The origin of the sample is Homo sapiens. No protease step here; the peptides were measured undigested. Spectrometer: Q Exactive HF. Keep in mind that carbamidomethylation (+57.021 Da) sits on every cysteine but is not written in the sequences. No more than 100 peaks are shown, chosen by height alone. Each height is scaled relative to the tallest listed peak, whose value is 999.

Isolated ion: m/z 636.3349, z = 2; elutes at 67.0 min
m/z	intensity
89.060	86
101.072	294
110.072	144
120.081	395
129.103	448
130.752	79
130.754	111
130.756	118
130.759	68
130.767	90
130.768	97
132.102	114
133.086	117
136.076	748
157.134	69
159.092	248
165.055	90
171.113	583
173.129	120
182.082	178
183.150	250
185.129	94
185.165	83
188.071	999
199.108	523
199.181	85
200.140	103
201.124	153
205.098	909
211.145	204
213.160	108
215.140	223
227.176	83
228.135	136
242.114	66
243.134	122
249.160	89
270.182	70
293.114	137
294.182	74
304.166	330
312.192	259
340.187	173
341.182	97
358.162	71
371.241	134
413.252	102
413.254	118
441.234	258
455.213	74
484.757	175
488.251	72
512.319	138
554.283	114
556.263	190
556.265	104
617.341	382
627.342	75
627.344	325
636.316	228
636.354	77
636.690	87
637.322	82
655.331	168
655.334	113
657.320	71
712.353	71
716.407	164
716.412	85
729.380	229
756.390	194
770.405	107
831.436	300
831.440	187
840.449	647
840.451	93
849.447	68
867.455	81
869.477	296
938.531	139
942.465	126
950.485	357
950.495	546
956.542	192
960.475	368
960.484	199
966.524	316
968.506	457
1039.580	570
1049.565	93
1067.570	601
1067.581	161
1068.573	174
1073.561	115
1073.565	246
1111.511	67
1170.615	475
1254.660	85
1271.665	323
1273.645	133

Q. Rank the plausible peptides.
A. TPLEDVGKQVW [confident]

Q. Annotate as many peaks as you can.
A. 205.098 [y1] | 304.166 [y2] | 617.341 [y5] | 716.407 [y6] | 831.436 [y7] | 960.475 [y8] | 1073.561 [y9] | 1170.615 [y10] | 199.108 [b2] | 312.192 [b3] | 441.234 [b4] | 556.263 [b5] | 655.331 [b6] | 712.353 [b7] | 840.449 [b8] | 968.506 [b9] | 484.757 [b9(2+)] | 1067.570 [b10] | 942.465 [y8-H2O] | 294.182 [b3-H2O] | 950.495 [b9-H2O] | 1049.565 [b10-H2O] | 171.113 [a2] | 1039.580 [a10] | 1271.665 [parent] | 340.187 [int PLE] | 358.162 [int LED] | 413.252 [int VGKQ] | 455.213 [int PLED] | 554.283 [int PLEDV] | 101.072 [imm. Q] | 159.092 [imm. W] | 1068.573 [b10 iso1]